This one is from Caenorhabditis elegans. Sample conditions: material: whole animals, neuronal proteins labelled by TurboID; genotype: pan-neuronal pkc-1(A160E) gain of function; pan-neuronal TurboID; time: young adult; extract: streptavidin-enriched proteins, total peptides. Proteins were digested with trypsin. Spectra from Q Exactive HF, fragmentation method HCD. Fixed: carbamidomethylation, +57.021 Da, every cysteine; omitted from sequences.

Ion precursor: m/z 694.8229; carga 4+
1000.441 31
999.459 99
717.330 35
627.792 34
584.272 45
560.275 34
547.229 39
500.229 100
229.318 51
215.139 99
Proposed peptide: ELYDEPEKGNVTFSPAPSSHAESER
P(correct): 0.60
Other possibilities: anything else (0.40)
Neutral mass: 2775.262 Da
Peak labels:
1000.441 31 <unknown>
999.459 99 <y9>
717.330 35 <unknown>
627.792 34 <y12^2>
584.272 45 <y11^2>
560.275 34 <unknown>
547.229 39 <unknown>
500.229 100 <y9^2>
229.318 51 <unknown>
215.139 99 <a2>